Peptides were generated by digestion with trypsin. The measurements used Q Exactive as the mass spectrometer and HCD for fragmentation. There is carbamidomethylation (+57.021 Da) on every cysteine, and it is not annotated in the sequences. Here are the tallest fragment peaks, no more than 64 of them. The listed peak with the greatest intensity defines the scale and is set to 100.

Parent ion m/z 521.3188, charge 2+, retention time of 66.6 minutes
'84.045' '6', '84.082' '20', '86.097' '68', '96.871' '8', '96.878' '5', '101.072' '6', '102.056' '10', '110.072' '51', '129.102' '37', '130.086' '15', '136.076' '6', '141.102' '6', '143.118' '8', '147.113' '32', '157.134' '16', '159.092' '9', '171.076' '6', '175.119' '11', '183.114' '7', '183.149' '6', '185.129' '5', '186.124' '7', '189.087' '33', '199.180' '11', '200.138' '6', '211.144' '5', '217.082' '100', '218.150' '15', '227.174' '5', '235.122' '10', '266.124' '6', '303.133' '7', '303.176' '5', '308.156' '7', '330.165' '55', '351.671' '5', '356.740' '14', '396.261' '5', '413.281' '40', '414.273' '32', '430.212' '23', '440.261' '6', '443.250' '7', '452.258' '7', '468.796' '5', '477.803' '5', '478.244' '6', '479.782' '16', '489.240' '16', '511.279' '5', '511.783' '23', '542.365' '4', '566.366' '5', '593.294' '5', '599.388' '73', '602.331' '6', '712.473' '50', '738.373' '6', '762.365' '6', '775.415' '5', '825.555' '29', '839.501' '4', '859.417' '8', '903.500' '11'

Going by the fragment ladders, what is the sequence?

For precursor m/z 521.3188 and charge 2+: neutral mass 1040.623 Da.

In the y series, reading runs from the C-terminus and begins at water plus a proton (19.018):
y1 147.113: +128.095 = K
y2 218.150: +71.037 = A
y4 414.273: +196.123 = tentatively P + V, order unknown
y5 542.365: +128.092 = K
y6 599.388: +57.023 = G
y7 712.473: +113.085 = L/I
y8 825.555: +113.082 = L/I
Last y ion to MH+: 216.08 = tentatively D + T, or E + S, order unknown

b series, read from the N-terminus, starting from a proton (1.007):
b2 217.082: +216.075 = tentatively D + T, or E + S, order unknown
b3 330.165: +113.083 = L/I
b4 443.250: +113.085 = L/I

What the steps support is <gap 216.075>LLGK<gap 196.123>AK; they leave the rest open. Mass does not tell L from I, so L stands for either.

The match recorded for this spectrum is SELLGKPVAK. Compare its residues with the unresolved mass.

Gap 216.075 -> SE (216.075)
Gap 196.123 -> PV (196.121)
Calculated mass 1040.623 Da; observed 1040.623 Da.

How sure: very strong
Labelled peaks: immonium E-H2O 84.045, immonium K-NH3 84.082, immonium L/I 86.097, immonium E 102.056, y1-H2O 129.102, y1-NH3 130.086, y1 147.113, internal-GK 186.124, a2 189.087, internal-LL-CO 199.180, y2-H2O 200.138, b2 217.082, y2 218.150, internal-LL 227.174, b3 330.165, y7^2 356.740, y4-H2O 396.261, y8^2 413.281, y4 414.273, b4 443.250, y9-H2O^2 468.796, y9^2 477.803, y5 542.365, y6 599.388, y7 712.473, y8 825.555